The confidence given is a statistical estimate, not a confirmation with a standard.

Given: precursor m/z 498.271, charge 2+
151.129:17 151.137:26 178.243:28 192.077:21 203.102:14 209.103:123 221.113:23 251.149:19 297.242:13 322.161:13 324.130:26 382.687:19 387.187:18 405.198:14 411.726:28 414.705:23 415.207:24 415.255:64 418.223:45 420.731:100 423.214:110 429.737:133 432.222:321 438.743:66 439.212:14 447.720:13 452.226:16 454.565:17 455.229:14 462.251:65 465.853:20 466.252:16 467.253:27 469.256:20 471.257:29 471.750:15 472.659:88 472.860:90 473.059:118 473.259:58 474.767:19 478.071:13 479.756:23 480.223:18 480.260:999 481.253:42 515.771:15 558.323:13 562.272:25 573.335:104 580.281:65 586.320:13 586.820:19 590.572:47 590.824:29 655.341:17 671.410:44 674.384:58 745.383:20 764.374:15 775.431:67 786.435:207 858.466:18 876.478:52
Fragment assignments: y(2) +TT (221.113); y(3) +T (322.161); b(5) (573.335); b(6) +T (674.384); b(7) +T (775.431); b(8) +T (876.478); b(8)^2 (438.743); y(2)-H2O (203.102); y(4)-H2O (405.198); b(8)-H2O (858.466); b(8)-H2O^2 (429.737)
First choice: TRTTITTTT (confidence 60%); else RTTITTTTT (confidence 40%)
The fragments do not clearly separate these candidates.
Measured neutral mass: 994.527 Da
Another precursor seems to contribute: AHDKQPSVL (2+), giving b(2) (209.103); b(3) (324.130); y(4) (415.255); b(4) (452.226); b(5) (580.281); y(6) (671.410); b(7) (764.374); y(7) (786.435)

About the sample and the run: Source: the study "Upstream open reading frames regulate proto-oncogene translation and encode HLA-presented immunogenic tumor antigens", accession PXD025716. Taxonomy: Homo sapiens. Conditions of this sample: material: CD34-enriched hematopoietic progenitor cells from mobilized blood; clinical group: benign (no hematological malignancy); extract: HLA class I peptides (W6/32 immunoaffinity); method: nano-LC-MS/MS, Orbitrap Fusion Lumos, CID, positive. Take into account that no protease digestion was applied to these peptides. Fragmentation: CID.